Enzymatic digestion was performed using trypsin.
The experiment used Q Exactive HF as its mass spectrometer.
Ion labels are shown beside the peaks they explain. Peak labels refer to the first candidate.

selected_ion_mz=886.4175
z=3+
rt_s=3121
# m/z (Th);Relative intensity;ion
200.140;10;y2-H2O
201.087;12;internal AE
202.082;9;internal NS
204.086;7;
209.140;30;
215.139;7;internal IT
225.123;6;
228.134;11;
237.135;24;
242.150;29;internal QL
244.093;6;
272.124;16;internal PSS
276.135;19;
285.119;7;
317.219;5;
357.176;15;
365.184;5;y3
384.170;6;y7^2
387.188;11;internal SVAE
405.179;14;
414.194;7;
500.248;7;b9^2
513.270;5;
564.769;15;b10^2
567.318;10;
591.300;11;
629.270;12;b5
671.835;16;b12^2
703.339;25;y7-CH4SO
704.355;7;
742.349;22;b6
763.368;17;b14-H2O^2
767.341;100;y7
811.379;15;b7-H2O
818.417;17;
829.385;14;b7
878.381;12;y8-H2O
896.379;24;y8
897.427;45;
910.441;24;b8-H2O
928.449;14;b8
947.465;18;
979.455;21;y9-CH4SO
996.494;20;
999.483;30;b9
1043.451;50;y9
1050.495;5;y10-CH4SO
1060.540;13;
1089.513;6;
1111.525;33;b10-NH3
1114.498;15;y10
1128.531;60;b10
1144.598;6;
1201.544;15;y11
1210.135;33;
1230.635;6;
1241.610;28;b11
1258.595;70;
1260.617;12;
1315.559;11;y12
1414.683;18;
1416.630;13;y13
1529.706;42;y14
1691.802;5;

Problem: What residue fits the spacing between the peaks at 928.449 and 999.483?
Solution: The separation is 71.034, consistent with alanine (A) at residue mass 71.037.

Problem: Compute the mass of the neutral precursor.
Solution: The m/z less the proton mass (1.00728), all multiplied by 3, is 2656.231 Da.

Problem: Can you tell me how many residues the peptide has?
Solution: The peptide is 24 residues long.

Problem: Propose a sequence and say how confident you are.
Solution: AYHEQLSVAEITNSAFEPSSMM(ox)AK, probability 85%